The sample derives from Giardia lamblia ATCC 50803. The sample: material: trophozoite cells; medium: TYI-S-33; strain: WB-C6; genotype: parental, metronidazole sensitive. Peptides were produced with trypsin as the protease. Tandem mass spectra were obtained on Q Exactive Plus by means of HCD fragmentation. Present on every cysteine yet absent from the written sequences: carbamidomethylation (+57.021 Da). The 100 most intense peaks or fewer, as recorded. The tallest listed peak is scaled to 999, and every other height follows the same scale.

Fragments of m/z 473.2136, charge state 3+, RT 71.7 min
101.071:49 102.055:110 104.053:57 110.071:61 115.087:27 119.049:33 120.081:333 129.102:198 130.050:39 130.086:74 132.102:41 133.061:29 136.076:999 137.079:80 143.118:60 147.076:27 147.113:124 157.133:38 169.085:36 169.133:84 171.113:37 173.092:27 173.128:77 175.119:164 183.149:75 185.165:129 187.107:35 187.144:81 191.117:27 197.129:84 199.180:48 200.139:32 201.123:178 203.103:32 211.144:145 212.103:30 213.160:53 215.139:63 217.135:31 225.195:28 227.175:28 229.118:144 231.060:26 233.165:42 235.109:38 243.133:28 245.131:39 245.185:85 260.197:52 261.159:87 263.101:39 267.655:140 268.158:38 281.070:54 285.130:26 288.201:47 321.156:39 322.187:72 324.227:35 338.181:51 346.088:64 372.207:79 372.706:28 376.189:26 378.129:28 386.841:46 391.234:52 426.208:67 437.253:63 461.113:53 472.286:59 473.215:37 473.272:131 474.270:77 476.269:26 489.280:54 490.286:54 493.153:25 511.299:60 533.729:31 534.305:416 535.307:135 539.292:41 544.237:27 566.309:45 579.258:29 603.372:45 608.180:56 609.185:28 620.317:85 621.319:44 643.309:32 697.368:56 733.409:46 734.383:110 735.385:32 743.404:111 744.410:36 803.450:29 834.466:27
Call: FDDDDIYPVYR
Probability: 99%
Modifications: none | Chemical formula: C65H88N14O22 | Theoretical neutral mass: 1416.6198 Da | Error: -0.6 ppm | Share of listed intensity explained: 40% | Backbone bonds with an ion: 9 of 10
Assignments: 175.119 [y(1)], 338.181 [y(2)], 437.253 [y(3)], 534.305 [y(4)], 267.655 [y(4) 2+], 697.368 [y(5)], 263.101 [b(2)], 378.129 [b(3)], 493.153 [b(4)], 608.180 [b(5)], 321.156 [y(2)-NH3], 235.109 [a(2)], 473.215 [precursor 3+], 346.088 [int DDD], 461.113 [int DDDD], 473.272 [int IYPV], 120.081 [imm(F)], 136.076 [imm(Y)], 137.079 [imm(Y) iso1], 268.158 [y(4) 2+ iso1], 535.307 [y(4) iso1], 609.185 [b(5) iso1]